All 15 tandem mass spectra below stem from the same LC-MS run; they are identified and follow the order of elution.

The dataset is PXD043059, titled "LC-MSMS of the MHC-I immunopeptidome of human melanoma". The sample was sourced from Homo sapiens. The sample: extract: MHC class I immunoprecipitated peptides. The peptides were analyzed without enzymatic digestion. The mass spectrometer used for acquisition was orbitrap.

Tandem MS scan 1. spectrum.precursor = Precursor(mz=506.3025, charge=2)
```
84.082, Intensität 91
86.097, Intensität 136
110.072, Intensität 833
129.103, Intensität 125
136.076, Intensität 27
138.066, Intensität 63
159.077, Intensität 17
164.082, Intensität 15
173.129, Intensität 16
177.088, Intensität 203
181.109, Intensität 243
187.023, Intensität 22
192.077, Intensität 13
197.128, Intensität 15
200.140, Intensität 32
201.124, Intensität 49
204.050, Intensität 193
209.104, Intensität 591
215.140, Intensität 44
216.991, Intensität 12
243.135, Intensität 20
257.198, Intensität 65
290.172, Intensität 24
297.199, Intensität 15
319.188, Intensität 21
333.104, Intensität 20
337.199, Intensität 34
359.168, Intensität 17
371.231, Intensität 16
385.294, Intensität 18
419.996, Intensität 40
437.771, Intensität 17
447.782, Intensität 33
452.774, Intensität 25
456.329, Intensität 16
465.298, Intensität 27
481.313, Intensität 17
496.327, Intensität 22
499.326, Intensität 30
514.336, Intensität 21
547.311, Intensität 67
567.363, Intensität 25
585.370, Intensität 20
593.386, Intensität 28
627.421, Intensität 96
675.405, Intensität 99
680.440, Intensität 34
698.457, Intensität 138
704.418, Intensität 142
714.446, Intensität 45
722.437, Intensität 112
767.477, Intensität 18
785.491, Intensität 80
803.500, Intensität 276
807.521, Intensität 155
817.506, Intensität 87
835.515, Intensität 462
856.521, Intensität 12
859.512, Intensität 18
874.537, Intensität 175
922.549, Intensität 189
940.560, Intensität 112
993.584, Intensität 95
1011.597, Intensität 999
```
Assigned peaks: 84.082 imm(K-NH3) | 86.097 imm(L/I) | 110.072 imm(H) | 159.077 y2-H2O | 173.129 int IS-CO | 177.088 y2 | 181.109 a2 | 200.140 int AK | 201.124 int IS | 209.104 b2 | 215.140 int EI-CO | 243.135 int EI | 257.198 int KK | 290.172 y3 | 297.199 b5^2 | 319.188 b3-H2O | 337.199 b3 | 371.231 int KEI | 385.294 int KKK | 437.771 y8^2 | 452.774 b8-H2O^2 | 456.329 int AKKK | 465.298 b4 | 499.326 int KKEI | 514.336 int KKKE | 547.311 y5 | 593.386 b5 | 675.405 y6 | 704.418 b6-H2O | 722.437 b6 | 785.491 y7-H2O | 803.500 y7 | 807.521 a7 | 817.506 b7-H2O | 835.515 b7 | 856.521 y8-H2O | 874.537 y8 | 922.549 b8 | 1011.597 parent
Likeliest peptide: HAKKKEISA
Confidence: 0.99

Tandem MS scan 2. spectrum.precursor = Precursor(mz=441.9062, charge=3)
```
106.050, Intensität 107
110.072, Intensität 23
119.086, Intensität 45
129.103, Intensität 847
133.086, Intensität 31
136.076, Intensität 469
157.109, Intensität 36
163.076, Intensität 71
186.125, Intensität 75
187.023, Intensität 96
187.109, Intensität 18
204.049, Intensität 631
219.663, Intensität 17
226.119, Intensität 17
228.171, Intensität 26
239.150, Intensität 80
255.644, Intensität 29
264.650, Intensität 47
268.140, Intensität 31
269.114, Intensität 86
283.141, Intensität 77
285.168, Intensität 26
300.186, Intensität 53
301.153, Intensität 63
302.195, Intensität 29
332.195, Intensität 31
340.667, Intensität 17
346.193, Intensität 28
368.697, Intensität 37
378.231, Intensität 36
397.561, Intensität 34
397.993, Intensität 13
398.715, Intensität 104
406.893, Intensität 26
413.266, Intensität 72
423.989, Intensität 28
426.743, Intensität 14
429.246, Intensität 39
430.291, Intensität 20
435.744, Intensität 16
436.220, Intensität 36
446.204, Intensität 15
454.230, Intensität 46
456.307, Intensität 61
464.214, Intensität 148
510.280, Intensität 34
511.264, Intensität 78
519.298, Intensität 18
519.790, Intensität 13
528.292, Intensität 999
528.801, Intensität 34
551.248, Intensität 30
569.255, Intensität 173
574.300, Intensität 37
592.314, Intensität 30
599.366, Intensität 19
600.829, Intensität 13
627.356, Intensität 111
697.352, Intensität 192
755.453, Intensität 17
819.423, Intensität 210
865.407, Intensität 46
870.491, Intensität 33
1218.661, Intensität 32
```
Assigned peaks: 106.050 y1 | 136.076 imm(Y) | 186.125 int GK | 228.171 int VK | 255.644 b4-H2O^2 | 264.650 b4^2 | 268.140 b2-NH3 | 269.114 y2 | 285.168 b2 | 301.153 int KDG | 340.667 y6-NH3^2 | 378.231 b6^2 | 398.715 y7^2 | 413.266 b3 | 426.743 b7-H2O^2 | 429.246 int KDGK | 435.744 b7^2 | 436.220 y4-H2O | 454.230 y4 | 464.214 int DGKY | 510.280 b4-H2O | 511.264 b4-NH3 | 519.298 b9-H2O^2 | 519.790 b9-NH3^2 | 528.292 b4 | 551.248 y5-H2O | 569.255 y5 | 599.366 a5 | 600.829 b10-H2O^2 | 627.356 b5 | 697.352 y6 | 755.453 b6 | 870.491 b7 | 1218.661 b10
Likeliest peptide: RQKDVKDGKYS
Confidence: 0.99

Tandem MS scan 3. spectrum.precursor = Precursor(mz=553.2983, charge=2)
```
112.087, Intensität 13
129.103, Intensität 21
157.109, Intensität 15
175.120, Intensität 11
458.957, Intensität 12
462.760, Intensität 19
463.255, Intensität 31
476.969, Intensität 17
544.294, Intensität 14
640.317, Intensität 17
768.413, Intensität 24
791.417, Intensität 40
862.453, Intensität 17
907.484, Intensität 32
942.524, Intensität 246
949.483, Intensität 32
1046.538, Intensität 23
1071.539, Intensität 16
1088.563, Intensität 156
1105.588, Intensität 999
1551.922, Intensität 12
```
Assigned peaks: 112.087 imm(R-NH3) | 462.760 b10^2 | 544.294 parent-H2O^2 | 640.317 b8 | 768.413 b9 | 791.417 y8 | 862.453 y9 | 907.484 b10-NH3 | 949.483 y10 | 1105.588 parent
Likeliest peptide: RSAPGGGGKRY
Confidence: 0.90

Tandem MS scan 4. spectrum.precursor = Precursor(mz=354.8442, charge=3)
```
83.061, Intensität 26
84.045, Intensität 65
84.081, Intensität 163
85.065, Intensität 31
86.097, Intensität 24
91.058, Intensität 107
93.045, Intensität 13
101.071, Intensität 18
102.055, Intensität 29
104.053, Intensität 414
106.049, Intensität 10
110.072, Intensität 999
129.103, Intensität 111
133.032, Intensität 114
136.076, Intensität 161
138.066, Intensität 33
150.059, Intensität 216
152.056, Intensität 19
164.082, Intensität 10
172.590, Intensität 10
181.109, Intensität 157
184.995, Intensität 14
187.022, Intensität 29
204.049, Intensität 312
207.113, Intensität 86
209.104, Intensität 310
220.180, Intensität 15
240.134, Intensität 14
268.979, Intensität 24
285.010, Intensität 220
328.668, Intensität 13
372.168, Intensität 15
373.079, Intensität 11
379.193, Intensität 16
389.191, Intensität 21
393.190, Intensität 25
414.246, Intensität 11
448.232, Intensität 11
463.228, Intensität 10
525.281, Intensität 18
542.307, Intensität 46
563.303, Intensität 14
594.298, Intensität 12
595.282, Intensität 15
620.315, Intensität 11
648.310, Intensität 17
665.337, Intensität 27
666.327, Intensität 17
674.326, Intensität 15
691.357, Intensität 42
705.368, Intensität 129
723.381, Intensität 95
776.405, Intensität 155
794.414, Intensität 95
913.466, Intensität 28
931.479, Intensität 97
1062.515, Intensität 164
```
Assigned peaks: 84.045 imm(E-H2O) | 84.081 imm(K-NH3) | 101.071 imm(Q) | 102.055 imm(E) | 104.053 imm(M) | 110.072 imm(H) | 136.076 imm(Y) | 150.059 y1 | 181.109 a2 | 209.104 b2 | 328.668 b5^2 | 372.168 b3 | 389.191 y3-H2O | 393.190 b6^2 | 414.246 int REK | 448.232 b7-H2O^2 | 463.228 y7^2 | 542.307 int QREK | 563.303 y4 | 674.326 y5-NH3 | 691.357 y5 | 913.466 b7 | 1062.515 parent
Likeliest peptide: HAYQREKM
Confidence: 0.99

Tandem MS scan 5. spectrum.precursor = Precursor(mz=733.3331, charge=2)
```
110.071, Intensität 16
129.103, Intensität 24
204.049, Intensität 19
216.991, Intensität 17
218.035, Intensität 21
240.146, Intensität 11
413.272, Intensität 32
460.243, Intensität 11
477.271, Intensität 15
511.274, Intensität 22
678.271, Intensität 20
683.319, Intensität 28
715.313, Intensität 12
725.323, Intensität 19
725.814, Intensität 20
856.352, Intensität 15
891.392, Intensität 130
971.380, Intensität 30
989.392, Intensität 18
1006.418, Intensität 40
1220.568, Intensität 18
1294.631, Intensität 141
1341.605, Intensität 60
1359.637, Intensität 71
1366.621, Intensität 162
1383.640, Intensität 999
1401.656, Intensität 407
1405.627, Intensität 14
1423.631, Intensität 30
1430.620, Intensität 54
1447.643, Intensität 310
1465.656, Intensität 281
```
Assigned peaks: 110.071 imm(H) | 240.146 b2-CH4SO | 460.243 b3 | 511.274 b4-CH4SO | 678.271 y7 | 891.392 y9 | 989.392 y10-NH3 | 1006.418 y10 | 1465.656 parent
Likeliest peptide: RM[Oxidation]RDGRGMGGHGY
Confidence: 0.90

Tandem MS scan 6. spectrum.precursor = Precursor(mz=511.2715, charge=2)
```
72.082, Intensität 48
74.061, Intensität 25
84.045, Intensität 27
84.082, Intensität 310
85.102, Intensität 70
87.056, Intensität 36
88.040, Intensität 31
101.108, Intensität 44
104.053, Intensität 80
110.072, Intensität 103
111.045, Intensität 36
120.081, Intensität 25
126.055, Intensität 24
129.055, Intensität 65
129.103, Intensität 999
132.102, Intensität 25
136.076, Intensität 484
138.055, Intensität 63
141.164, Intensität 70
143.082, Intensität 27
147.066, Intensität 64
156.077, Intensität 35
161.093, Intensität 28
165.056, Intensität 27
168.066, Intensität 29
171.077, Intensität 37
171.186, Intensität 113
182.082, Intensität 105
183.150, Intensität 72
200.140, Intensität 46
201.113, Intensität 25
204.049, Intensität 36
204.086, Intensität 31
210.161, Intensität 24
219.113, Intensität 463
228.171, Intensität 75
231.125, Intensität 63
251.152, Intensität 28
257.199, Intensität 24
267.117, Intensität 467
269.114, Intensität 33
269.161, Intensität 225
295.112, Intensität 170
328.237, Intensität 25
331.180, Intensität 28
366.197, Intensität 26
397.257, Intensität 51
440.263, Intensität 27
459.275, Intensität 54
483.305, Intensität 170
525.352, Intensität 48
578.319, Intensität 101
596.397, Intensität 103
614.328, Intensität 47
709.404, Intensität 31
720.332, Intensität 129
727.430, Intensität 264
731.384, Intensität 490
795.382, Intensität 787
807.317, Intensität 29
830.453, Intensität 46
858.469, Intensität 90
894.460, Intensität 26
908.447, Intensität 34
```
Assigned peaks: 84.082 imm(K-NH3) | 101.108 imm(K) | 104.053 imm(M) | 110.072 imm(H) | 132.102 y1 | 136.076 imm(Y) | 251.152 y2-H2O | 267.117 a2 | 269.161 y2 | 295.112 b2 | 328.237 int AKK | 331.180 int MAK | 397.257 y3 | 459.275 int MAKK | 525.352 y4 | 727.430 y6 | 858.469 y7
Likeliest peptide: YMMAKKHL
Confidence: 0.99

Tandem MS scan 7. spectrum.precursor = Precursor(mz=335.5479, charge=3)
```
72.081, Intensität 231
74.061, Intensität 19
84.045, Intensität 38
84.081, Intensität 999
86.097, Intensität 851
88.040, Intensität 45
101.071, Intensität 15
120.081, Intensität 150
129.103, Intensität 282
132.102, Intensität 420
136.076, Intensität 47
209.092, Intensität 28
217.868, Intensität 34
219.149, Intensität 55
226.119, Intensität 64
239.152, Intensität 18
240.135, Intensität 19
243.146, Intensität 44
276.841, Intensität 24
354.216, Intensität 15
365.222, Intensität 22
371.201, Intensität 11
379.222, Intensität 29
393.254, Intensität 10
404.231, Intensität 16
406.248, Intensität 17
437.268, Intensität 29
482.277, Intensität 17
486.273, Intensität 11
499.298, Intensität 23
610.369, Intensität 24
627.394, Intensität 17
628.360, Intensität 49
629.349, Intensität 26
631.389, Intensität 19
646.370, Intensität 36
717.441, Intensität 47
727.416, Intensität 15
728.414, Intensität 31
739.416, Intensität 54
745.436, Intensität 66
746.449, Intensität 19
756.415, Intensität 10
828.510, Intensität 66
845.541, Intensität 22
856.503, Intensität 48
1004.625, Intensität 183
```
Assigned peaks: 72.081 imm(V) | 84.045 imm(Q-NH3) | 84.081 imm(K-NH3) | 86.097 imm(L/I) | 101.071 imm(Q) | 120.081 imm(F) | 132.102 y1 | 226.119 b2-NH3 | 243.146 b2 | 354.216 b3-NH3 | 371.201 int NKQ | 379.222 b6-NH3^2 | 404.231 int QKF | 437.268 b7^2 | 482.277 b4-NH3 | 499.298 b4 | 610.369 b5-NH3 | 627.394 b5 | 856.503 b7-NH3 | 1004.625 parent
Likeliest peptide: KNKQKFVL
Confidence: 0.99

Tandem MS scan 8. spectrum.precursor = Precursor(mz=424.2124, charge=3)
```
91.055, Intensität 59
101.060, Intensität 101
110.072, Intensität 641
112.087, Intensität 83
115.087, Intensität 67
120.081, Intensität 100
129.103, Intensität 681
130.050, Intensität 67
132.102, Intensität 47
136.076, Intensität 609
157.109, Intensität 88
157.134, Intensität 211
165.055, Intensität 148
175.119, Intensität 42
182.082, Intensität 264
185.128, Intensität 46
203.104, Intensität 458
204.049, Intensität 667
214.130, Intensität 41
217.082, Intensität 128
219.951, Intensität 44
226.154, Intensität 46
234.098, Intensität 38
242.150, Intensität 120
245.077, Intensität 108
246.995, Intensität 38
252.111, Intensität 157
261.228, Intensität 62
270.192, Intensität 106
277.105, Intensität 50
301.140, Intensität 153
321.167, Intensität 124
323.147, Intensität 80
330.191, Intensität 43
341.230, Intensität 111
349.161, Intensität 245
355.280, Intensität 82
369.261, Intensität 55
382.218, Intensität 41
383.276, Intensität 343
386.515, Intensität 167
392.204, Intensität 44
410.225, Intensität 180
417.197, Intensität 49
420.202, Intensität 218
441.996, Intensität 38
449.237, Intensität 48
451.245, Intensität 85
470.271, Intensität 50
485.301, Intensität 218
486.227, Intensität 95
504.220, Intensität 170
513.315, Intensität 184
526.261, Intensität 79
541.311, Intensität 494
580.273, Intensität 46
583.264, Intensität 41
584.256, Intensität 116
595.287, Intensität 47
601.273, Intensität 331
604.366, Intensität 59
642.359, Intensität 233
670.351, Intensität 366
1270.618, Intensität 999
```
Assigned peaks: 110.072 imm(H) | 112.087 imm(R-NH3) | 136.076 imm(Y) | 157.134 a2 | 182.082 y1 | 185.128 b2 | 252.111 int GGH | 301.140 y6^2 | 323.147 int GGHA | 341.230 b3 | 349.161 int PGGH | 420.202 int PGGHA | 470.271 int LRAE | 486.227 int RAEE | 504.220 y5 | 513.315 a5 | 541.311 b5 | 601.273 y6 | 642.359 a6 | 670.351 b6 | 1270.618 parent
Likeliest peptide: ALRAEEPGGHAY
Confidence: 0.99

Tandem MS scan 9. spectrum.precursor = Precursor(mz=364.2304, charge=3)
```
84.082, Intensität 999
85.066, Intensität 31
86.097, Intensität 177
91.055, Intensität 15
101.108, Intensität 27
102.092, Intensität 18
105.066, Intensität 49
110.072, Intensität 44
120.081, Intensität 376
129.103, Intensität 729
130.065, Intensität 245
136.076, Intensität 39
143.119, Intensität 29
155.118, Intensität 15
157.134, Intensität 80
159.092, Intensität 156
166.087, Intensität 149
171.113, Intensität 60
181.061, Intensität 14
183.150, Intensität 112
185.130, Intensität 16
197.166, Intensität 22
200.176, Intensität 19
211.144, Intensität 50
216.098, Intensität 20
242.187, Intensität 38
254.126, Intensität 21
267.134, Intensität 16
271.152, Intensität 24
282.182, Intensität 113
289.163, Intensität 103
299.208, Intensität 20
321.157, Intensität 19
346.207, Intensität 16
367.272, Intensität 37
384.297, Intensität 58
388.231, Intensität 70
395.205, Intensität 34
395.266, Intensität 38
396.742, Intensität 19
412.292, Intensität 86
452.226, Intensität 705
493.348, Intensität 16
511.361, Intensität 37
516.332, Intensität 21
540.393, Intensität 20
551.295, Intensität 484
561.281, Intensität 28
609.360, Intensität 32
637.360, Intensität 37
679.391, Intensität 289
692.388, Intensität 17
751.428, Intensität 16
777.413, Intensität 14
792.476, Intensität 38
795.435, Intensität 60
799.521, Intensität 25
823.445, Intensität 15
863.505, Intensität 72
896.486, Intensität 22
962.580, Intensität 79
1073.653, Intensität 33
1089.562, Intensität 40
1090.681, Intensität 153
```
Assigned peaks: 84.082 imm(K-NH3) | 86.097 imm(L/I) | 101.108 a1 | 136.076 imm(Y) | 200.176 a2 | 211.144 b2-NH3 | 271.152 int GGR | 282.182 b3-NH3 | 299.208 b3 | 321.157 y2-NH3 | 384.297 a4 | 388.231 y7-NH3^2 | 395.205 y3 | 395.266 b4-NH3 | 396.742 y7^2 | 412.292 b4 | 452.226 y4 | 540.393 b5 | 551.295 y5 | 679.391 y6 | 792.476 y7 | 863.505 y8 | 962.580 y9 | 1090.681 parent
Likeliest peptide: KVAIKVGGRY
Confidence: 0.99

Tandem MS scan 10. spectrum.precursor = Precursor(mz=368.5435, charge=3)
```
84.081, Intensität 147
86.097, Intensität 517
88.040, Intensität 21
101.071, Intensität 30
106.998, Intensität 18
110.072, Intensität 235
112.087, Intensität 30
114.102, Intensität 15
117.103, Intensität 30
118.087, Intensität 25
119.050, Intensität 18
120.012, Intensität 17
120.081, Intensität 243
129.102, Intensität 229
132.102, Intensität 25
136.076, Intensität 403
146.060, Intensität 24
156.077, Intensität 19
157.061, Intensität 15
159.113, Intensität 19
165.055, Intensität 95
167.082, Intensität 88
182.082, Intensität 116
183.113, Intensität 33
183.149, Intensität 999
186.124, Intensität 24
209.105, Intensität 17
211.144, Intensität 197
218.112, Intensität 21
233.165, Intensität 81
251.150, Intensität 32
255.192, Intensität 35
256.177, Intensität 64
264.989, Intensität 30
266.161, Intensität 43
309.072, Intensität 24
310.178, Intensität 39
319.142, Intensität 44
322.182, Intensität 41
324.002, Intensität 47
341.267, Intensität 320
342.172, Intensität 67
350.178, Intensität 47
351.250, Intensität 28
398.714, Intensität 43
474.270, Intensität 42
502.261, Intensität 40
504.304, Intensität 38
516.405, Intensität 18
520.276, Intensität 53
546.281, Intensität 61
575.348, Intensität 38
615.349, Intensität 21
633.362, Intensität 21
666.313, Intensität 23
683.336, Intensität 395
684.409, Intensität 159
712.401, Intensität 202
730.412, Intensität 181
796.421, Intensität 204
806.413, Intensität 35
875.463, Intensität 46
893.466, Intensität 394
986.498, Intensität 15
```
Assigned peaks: 86.097 imm(L/I) | 110.072 imm(H) | 112.087 imm(R-NH3) | 136.076 imm(Y) | 182.082 y1 | 183.149 a2 | 209.105 int AH | 211.144 b2 | 251.150 int LH | 319.142 y2 | 342.172 y5^2 | 398.714 y6^2 | 502.261 int HRAH | 504.304 int PLHR | 546.281 y4 | 666.313 y5-NH3 | 683.336 y5 | 712.401 int PLHRAH | 796.421 y6 | 893.466 y7
Likeliest peptide: PLPLHRAHY
Confidence: 0.99

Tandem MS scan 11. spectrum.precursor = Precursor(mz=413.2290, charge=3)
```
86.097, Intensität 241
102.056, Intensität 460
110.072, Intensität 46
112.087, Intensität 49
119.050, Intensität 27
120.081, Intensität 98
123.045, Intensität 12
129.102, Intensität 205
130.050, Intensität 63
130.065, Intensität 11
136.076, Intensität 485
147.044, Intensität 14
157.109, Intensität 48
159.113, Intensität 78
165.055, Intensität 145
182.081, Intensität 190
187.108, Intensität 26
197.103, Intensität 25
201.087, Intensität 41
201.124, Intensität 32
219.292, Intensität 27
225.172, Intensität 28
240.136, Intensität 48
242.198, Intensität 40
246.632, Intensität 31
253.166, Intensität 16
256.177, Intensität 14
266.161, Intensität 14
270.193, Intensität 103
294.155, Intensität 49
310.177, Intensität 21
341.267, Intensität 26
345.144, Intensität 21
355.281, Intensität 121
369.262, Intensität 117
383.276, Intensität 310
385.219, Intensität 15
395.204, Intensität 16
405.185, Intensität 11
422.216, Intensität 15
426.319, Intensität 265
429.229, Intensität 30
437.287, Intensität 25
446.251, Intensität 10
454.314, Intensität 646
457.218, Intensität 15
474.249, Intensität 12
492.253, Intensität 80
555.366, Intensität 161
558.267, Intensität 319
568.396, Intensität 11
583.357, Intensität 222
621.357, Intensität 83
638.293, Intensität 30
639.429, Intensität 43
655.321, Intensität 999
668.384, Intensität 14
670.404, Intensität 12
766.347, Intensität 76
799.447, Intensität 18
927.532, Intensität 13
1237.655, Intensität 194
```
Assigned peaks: 86.097 imm(L/I) | 102.056 imm(E) | 112.087 imm(R-NH3) | 136.076 imm(Y) | 182.081 y1 | 201.087 int AE | 242.198 a2 | 253.166 b2-NH3 | 270.193 b2 | 345.144 y2 | 355.281 a3 | 383.276 b3 | 426.319 a4 | 437.287 b4-NH3 | 454.314 b4 | 474.249 int PGRY | 555.366 a5 | 558.267 y4 | 583.357 b5 | 638.293 y5-NH3 | 655.321 y5 | 766.347 y6-H2O
Likeliest peptide: RIIAEPGRYY
Confidence: 0.99

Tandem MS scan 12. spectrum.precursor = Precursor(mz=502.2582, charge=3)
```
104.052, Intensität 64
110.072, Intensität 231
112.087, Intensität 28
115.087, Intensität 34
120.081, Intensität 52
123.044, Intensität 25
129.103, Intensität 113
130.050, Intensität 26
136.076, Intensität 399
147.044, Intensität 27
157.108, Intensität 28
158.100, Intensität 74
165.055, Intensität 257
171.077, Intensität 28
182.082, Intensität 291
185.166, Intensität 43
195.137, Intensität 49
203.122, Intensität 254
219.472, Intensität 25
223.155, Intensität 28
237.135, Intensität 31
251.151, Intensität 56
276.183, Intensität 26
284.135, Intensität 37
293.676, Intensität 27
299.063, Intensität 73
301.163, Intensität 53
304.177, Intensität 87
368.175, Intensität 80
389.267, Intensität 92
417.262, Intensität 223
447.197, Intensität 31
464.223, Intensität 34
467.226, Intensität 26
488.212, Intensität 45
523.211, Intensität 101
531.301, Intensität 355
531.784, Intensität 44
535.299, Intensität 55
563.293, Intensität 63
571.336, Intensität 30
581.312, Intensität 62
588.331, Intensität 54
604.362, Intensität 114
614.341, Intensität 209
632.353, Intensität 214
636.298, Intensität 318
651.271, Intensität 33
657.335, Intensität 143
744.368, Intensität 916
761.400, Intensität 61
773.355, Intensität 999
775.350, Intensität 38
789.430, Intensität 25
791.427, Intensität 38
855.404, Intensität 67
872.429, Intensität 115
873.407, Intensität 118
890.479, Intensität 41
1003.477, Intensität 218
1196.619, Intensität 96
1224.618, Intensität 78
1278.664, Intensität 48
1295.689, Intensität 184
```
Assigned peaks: 112.087 imm(R-NH3) | 120.081 imm(F) | 136.076 imm(Y) | 182.082 y1 | 276.183 a2 | 301.163 int SGR | 304.177 b2 | 389.267 a3 | 417.262 b3 | 464.223 int SGRY | 531.301 b4 | 604.362 a5 | 614.341 b5-H2O | 632.353 b5 | 657.335 y5 | 744.368 y6 | 761.400 b6 | 855.404 y7-H2O | 873.407 y7 | 1196.619 a10 | 1224.618 b10
Likeliest peptide: RFINTESGRYVY
Confidence: 0.99

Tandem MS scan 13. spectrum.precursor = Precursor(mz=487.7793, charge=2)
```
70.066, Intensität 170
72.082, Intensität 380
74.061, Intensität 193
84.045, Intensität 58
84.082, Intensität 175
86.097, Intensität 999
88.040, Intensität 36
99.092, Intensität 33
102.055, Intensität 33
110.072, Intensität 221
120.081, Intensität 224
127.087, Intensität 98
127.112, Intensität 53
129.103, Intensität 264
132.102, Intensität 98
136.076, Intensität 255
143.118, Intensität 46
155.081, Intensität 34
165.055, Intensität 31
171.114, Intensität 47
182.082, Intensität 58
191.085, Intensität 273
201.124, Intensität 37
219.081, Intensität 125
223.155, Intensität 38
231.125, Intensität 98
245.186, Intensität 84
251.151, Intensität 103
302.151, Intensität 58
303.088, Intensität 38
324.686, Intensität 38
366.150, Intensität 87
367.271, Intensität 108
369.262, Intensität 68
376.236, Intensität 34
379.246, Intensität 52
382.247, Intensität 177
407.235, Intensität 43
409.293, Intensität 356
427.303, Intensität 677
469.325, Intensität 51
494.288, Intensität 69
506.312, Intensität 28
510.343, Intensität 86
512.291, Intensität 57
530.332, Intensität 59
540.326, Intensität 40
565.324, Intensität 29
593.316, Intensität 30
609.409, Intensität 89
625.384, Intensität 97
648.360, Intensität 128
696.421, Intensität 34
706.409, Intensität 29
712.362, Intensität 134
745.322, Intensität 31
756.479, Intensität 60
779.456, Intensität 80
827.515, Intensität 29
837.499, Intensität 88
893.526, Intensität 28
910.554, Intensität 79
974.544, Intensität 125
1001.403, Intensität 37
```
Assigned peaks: 72.082 imm(V) | 84.082 imm(K-NH3) | 86.097 imm(L/I) | 110.072 imm(H) | 120.081 imm(F) | 132.102 y1 | 155.081 b2-CH4SO | 191.085 a2 | 219.081 b2 | 223.155 int HL-CO | 245.186 y2 | 251.151 int HL | 302.151 b3-CH4SO | 366.150 b3 | 379.246 int KHL | 382.247 y3 | 510.343 y4 | 593.316 b5 | 609.409 y5 | 712.362 b6-H2O | 756.479 y6 | 779.456 b7-CH4SO | 827.515 y7
Likeliest peptide: M[Oxidation]AFVKHLL
Confidence: 0.99

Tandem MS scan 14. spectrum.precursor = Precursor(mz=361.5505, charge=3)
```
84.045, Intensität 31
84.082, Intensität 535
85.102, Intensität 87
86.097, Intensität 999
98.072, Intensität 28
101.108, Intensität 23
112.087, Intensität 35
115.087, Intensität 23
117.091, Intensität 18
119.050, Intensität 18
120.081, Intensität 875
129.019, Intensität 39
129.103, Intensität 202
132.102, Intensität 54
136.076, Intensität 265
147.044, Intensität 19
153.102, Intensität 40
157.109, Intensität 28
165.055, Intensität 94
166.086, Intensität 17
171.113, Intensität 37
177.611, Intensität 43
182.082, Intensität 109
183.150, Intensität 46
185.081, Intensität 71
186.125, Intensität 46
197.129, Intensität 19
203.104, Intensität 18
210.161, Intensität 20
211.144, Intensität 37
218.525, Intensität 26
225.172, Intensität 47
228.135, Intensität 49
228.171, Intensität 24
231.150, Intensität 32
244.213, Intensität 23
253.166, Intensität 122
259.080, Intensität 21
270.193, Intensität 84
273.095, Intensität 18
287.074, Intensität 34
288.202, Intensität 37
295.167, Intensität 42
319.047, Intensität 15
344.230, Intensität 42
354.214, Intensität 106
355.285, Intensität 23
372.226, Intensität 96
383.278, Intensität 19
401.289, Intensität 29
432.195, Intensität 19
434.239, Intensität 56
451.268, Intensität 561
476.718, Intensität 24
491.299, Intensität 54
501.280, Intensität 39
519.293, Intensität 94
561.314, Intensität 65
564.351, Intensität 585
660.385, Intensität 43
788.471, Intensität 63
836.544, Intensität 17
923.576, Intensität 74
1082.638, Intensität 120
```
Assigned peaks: 84.082 imm(K-NH3) | 86.097 imm(L/I) | 101.108 a1 | 112.087 imm(R-NH3) | 120.081 imm(F) | 136.076 imm(Y) | 177.611 b4-H2O^2 | 182.082 y1 | 210.161 b2-H2O | 211.144 b2-NH3 | 228.171 b2 | 270.193 int LR | 295.167 y2 | 344.230 a4 | 354.214 b4-H2O | 372.226 b4 | 383.278 int LRI | 434.239 y3-NH3 | 451.268 y3 | 491.299 a5 | 501.280 b5-H2O | 519.293 b5 | 564.351 y4 | 1082.638 parent
Likeliest peptide: KVGSFLRIY
Confidence: 0.99

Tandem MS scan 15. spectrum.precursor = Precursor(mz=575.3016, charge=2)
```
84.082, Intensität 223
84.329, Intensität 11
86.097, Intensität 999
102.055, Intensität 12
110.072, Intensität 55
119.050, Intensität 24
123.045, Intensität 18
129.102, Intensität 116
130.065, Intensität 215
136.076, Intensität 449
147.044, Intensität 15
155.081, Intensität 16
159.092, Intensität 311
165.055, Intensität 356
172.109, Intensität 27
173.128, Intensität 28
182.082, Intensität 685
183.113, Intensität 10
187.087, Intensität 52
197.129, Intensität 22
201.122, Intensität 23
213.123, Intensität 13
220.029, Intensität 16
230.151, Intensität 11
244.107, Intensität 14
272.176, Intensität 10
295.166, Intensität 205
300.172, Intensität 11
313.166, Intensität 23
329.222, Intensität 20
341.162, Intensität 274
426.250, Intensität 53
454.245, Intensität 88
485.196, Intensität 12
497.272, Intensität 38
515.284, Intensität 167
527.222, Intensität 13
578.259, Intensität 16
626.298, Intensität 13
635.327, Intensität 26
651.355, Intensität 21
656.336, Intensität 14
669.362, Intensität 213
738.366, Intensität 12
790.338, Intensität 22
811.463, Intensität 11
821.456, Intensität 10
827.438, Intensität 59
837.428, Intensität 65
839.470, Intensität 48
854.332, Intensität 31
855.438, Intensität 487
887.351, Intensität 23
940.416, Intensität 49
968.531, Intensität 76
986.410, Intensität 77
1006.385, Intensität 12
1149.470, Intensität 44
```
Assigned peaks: 84.082 imm(K-NH3) | 86.097 imm(L/I) | 102.055 imm(E) | 136.076 imm(Y) | 155.081 int PG | 159.092 imm(W) | 182.082 y1 | 213.123 b2-NH3 | 230.151 b2 | 272.176 int WL-CO | 295.166 y2 | 300.172 int WL | 329.222 b3 | 341.162 int PGW | 454.245 int PGWL | 497.272 b5-H2O | 515.284 b5 | 635.327 y5 | 651.355 b7-H2O | 669.362 b7 | 837.428 b8-H2O | 855.438 b8 | 968.531 b9
Likeliest peptide: KTVGEPGWLY
Confidence: 0.99